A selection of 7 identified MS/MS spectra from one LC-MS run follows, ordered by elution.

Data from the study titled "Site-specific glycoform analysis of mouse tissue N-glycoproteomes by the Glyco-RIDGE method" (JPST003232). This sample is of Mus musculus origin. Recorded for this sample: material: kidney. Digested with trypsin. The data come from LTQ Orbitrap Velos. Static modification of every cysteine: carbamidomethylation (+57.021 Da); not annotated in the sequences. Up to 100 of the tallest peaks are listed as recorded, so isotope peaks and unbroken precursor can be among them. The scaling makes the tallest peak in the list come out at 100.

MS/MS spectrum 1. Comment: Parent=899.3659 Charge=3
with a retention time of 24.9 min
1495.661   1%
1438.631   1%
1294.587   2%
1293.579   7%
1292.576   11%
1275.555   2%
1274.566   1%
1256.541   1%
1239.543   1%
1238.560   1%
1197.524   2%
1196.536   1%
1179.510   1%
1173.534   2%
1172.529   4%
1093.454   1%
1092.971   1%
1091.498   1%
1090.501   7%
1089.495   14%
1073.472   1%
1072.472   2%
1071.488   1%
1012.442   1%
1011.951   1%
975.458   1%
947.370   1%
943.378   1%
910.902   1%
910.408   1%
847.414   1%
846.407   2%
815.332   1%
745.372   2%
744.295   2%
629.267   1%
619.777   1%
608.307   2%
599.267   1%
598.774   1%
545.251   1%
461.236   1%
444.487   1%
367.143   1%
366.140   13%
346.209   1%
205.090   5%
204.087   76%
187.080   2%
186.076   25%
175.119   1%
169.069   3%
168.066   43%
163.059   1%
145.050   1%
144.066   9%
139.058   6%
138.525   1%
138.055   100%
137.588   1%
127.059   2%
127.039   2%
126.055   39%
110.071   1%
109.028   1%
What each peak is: immonium H 110.071 | ox HexNAc fragment 138.055 | ox HexNAc fragment M+1 139.058 | ox HexNAc fragment 144.066 | ox HexNAc-2H2O 168.066 | ox HexNAc-2H2O M+1 169.069 | ox HexNAc-H2O 186.076 | ox HexNAc-H2O M+1 187.080 | ox HexNAc 204.087 | ox HexNAc M+1 205.090 | y4 346.209 | ox HexHexNAc 366.140 | ox HexHexNAc M+1 367.143 | Y0^2 545.251 | y6 608.307 | b6 744.295 | y7 745.372 | b7 815.332 | y8 846.407 | y8 M+1 847.414 | b9 943.378 | Y0 1089.495 | Y0 M+1 1090.501 | Y0 M+2 1091.498 | Y1 1292.576 | Y1 M+1 1293.579 | Y1 M+2 1294.587 | Y1+Fuc 1438.631
Matches:
* N(+1606.59)ETHFDAGAK: probable
Share of listed intensity explained: 81% | Source protein: Angiotensin-converting enzyme (Ace, P09470) | Position in protein: 514-523 | Species: Mus musculus

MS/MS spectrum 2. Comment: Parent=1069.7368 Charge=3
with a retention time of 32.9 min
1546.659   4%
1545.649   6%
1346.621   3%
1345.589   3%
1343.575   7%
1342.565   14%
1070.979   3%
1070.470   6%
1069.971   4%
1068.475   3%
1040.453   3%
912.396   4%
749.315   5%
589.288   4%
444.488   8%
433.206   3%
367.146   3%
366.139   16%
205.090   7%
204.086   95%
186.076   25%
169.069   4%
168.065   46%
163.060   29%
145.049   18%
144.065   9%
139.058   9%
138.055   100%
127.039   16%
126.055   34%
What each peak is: ox HexNAc fragment 138.055 | ox HexNAc fragment M+1 139.058 | ox HexNAc fragment 144.065 | ox HexNAc-2H2O 168.065 | ox HexNAc-2H2O M+1 169.069 | ox HexNAc-H2O 186.076 | ox HexNAc 204.086 | ox HexNAc M+1 205.090 | ox HexHexNAc 366.139 | ox HexHexNAc M+1 367.146 | y4 433.206 | y6 589.288 | y7 749.315 | y8 912.396 | y10 1040.453 | Y0 1342.565 | Y0 M+1 1343.575 | Y1 1545.649 | Y1 M+1 1546.659
Matches:
* N(+1864.63)STGAYCGVGDNK: probable
Share of listed intensity explained: 74% | Source protein: Choline transporter-like protein 4 (Slc44a4, Q91VA1) | Position in protein: 67-79 | Species: Mus musculus

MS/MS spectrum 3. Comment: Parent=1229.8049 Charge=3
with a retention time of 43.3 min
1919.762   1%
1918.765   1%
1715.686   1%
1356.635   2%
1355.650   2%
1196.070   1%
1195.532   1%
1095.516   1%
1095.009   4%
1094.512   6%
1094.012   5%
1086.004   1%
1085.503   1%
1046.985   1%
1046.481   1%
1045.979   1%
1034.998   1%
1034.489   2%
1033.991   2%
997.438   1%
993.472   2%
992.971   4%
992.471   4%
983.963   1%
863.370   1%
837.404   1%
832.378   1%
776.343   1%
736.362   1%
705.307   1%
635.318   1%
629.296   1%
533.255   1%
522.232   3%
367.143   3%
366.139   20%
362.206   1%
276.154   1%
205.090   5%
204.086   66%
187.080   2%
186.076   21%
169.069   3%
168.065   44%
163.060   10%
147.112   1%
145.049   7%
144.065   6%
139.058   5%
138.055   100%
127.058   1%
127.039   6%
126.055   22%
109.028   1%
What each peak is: ox HexNAc fragment 138.055 | ox HexNAc fragment M+1 139.058 | ox HexNAc fragment 144.065 | y1 147.112 | ox HexNAc-2H2O 168.065 | ox HexNAc-2H2O M+1 169.069 | ox HexNAc-H2O 186.076 | ox HexNAc-H2O M+1 187.080 | ox HexNAc 204.086 | ox HexNAc M+1 205.090 | ox HexHexNAc 366.139 | ox HexHexNAc M+1 367.143 | y4 522.232 | y5 635.318 | y6 736.362 | y7 837.404 | y8 997.438 | Y0 1715.686 | Y1 1918.765 | Y1 M+1 1919.762
Matches:
* DSSDEANCTTLCSQK with an N-glycan of about 1972 Da, composition not settled: probable

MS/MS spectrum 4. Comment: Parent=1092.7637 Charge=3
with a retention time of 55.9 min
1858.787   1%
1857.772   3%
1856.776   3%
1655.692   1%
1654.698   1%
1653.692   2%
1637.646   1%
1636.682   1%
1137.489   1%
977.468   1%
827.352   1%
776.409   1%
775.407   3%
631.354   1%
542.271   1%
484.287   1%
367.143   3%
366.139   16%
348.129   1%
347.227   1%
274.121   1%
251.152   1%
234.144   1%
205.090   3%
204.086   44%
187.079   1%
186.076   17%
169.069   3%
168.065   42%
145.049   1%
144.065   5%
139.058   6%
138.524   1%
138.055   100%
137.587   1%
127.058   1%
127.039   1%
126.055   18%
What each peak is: ox HexNAc fragment 138.055 | ox HexNAc fragment M+1 139.058 | ox HexNAc fragment 144.065 | ox HexNAc-2H2O 168.065 | ox HexNAc-2H2O M+1 169.069 | ox HexNAc-H2O 186.076 | ox HexNAc-H2O M+1 187.079 | ox HexNAc 204.086 | ox HexNAc M+1 205.090 | int(HL) 251.152 | ox HexHexNAc 366.139 | ox HexHexNAc M+1 367.143 | y4 484.287 | y7 775.407 | y7 M+1 776.409 | y10 1137.489 | Y0 1653.692 | Y0 M+1 1654.698 | Y0 M+2 1655.692 | Y1 1856.776 | Y1 M+1 1857.772 | Y1 M+2 1858.787
Matches:
* LCN(+1622.58)ECSDGSFHLSK: probable
Share of listed intensity explained: 90% | Source protein: Basement membrane-specific heparan sulfate proteoglycan core protein (Hspg2, Q05793) | Position in protein: 902-915 | Species: Mus musculus

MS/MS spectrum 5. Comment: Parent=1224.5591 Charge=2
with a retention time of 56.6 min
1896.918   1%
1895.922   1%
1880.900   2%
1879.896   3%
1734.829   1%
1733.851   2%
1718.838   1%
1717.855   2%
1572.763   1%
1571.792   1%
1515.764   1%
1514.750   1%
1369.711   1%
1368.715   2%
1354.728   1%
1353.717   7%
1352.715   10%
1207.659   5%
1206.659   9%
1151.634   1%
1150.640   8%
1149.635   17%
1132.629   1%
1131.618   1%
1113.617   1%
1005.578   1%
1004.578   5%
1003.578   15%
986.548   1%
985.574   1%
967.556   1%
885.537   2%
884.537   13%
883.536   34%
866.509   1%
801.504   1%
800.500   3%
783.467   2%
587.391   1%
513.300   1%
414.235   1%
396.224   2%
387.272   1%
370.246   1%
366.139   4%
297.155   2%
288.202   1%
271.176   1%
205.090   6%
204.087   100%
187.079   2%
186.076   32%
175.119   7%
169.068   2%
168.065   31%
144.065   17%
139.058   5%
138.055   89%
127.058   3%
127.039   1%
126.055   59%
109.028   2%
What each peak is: ox HexNAc fragment 138.055 | ox HexNAc fragment M+1 139.058 | ox HexNAc fragment 144.065 | ox HexNAc-2H2O 168.065 | ox HexNAc-2H2O M+1 169.068 | y1 175.119 | ox HexNAc-H2O 186.076 | ox HexNAc-H2O M+1 187.079 | ox HexNAc 204.087 | ox HexNAc M+1 205.090 | y2-NH3 271.176 | b3-H2O 297.155 | ox HexHexNAc 366.139 | y3-NH3 370.246 | b4-H2O 396.224 | b4 414.235 | b5 513.300 | y5 587.391 | Y0 800.500 | Y0 M+1 801.504 | Y1 1003.578 | Y1 M+1 1004.578 | Y1 M+2 1005.578 | Y1+Fuc 1149.635 | Y1+Fuc M+1 1150.640 | Y1+Fuc M+2 1151.634 | Y2 1206.659 | Y2 M+1 1207.659 | Y2+Fuc 1352.715 | Y2+Fuc M+1 1353.717 | Y2+Fuc M+2 1354.728 | Y3 1368.715 | Y3 M+1 1369.711
Matches:
* N(+1647.61)VTVVLR: probable
Share of listed intensity explained: 73% | Source protein: Lysosome-associated membrane glycoprotein 1 (Lamp1, P11438) | Position in protein: 159-165 | Species: Mus musculus

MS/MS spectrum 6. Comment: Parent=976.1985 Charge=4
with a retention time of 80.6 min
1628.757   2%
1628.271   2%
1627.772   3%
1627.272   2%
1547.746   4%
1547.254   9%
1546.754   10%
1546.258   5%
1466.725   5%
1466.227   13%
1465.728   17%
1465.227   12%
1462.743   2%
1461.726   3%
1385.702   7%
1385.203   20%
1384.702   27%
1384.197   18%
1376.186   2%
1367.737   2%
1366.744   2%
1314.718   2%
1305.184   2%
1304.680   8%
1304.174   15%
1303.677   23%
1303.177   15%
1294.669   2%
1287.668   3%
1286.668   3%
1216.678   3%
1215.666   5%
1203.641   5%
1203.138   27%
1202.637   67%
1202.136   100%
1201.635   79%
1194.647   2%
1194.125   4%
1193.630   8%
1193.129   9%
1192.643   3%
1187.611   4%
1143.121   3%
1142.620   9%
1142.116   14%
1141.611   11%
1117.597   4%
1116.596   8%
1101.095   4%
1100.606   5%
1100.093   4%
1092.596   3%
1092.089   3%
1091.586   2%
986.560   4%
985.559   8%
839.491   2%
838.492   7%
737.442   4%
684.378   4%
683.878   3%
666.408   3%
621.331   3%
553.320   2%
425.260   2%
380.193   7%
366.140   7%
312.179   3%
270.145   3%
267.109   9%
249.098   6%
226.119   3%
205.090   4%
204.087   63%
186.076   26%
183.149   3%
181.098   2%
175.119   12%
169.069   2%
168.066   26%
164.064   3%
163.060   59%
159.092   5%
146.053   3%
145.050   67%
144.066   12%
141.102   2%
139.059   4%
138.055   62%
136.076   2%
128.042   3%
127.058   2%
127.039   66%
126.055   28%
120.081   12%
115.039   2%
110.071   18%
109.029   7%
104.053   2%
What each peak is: immonium M 104.053 | immonium H 110.071 | immonium F 120.081 | immonium Y 136.076 | ox HexNAc fragment 138.055 | ox HexNAc fragment M+1 139.059 | a2 141.102 | ox HexNAc fragment 144.066 | ox HexNAc-2H2O 168.066 | ox HexNAc-2H2O M+1 169.069 | y1 175.119 | ox HexNAc-H2O 186.076 | ox HexNAc 204.087 | ox HexNAc M+1 205.090 | y2 312.179 | ox HexHexNAc 366.140 | y3 425.260 | y4 553.320 | y5 666.408 | y6 737.442 | y7 838.492 | y7 M+1 839.491 | y8 985.559 | y8 M+1 986.560 | Y0^2 1100.093 | y9 1116.596 | y9 M+1 1117.597 | Y1^2 1201.635 | Y1^2 M+1 1202.136 | Y1^2 M+2 1202.637 | Y1^2 M+3 1203.138 | y10 1215.666 | y10 M+1 1216.678 | Y2^2 1303.177 | Y2^2 M+1 1303.677 | Y2^2 M+2 1304.174 | Y2^2 M+3 1304.680 | y11 1314.718 | Y3^2 1384.197 | Y3^2 M+1 1384.702 | Y3^2 M+2 1385.203 | Y3^2 M+3 1385.702 | Y4^2 1465.227 | Y4^2 M+1 1465.728 | Y4^2 M+2 1466.227 | Y4^2 M+3 1466.725 | Y5^2 1546.258 | Y5^2 M+1 1546.754 | Y5^2 M+2 1547.254 | Y5^2 M+3 1547.746
Matches:
* APPRN(+1702.58)YSVVVMFTALQLHR: probable
Share of listed intensity explained: 66% | Source protein: Dolichyl-diphosphooligosaccharide--protein glycosyltransferase subunit MAGT1 (Magt1, Q9CQY5) | Position in protein: 67-85 | Species: Mus musculus

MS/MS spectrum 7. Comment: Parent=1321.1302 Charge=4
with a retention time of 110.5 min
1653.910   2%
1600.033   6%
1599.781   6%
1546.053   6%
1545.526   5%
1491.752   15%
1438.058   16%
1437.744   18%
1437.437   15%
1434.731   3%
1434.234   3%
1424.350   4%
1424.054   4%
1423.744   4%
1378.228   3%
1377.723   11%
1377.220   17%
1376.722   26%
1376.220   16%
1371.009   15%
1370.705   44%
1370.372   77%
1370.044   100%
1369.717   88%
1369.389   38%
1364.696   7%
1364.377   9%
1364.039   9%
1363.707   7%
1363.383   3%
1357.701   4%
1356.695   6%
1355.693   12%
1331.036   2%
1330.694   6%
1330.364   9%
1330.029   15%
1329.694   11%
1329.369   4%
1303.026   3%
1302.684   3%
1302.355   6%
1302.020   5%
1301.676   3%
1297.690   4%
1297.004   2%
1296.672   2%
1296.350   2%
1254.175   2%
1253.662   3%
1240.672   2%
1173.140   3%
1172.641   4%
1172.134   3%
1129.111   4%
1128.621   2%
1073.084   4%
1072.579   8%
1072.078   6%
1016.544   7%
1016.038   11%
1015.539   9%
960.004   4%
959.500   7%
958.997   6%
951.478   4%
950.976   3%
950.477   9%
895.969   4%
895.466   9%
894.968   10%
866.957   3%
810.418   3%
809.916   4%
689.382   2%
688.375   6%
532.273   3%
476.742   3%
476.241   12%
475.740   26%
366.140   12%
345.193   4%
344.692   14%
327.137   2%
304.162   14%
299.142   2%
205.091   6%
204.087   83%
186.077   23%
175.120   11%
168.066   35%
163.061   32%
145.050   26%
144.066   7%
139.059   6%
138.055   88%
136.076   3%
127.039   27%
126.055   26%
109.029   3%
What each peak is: immonium Y 136.076 | ox HexNAc fragment 138.055 | ox HexNAc fragment M+1 139.059 | ox HexNAc fragment 144.066 | ox HexNAc-2H2O 168.066 | y1 175.120 | ox HexNAc-H2O 186.077 | ox HexNAc 204.087 | ox HexNAc M+1 205.091 | a2 299.142 | y2 304.162 | b2 327.137 | y5^2 344.692 | y5^2 M+1 345.193 | ox HexHexNAc 366.140 | y7^2 475.740 | y7^2 M+1 476.241 | y7^2 M+2 476.742 | y4 532.273 | y5 688.375 | y5 M+1 689.382 | y14^2 809.916 | y14^2 M+1 810.418 | y16^2 894.968 | y16^2 M+1 895.466 | y16^2 M+2 895.969 | y7 950.477 | y7 M+1 951.478 | y17^2 958.997 | y17^2 M+1 959.500 | y17^2 M+2 960.004 | y18^2 1015.539 | y18^2 M+1 1016.038 | y18^2 M+2 1016.544 | y19^2 1072.078 | y19^2 M+1 1072.579 | y19^2 M+2 1073.084 | y20^2 1128.621 | y21^2 1172.134 | y21^2 M+1 1172.641 | y21^2 M+2 1173.140 | y22^2 1253.662 | Y0^3 1301.676 | Y0^3 M+1 1302.020 | Y0^3 M+2 1302.355 | Y0^3 M+3 1302.684 | Y1^3 1369.389 | Y1^3 M+1 1369.717 | Y1^3 M+2 1370.044 | Y1^3 M+3 1370.372 | y25^2 1376.220 | y25^2 M+1 1376.722 | y25^2 M+2 1377.220 | y25^2 M+3 1377.723
Matches:
* YYIRN(+1378.48)LTIDGTSYSLILQGLGNVVALDFDRVEER: probable
Share of listed intensity explained: 68% | Source protein: Low-density lipoprotein receptor-related protein 2 (Lrp2, A2ARV4) | Position in protein: 3209-3242 | Species: Mus musculus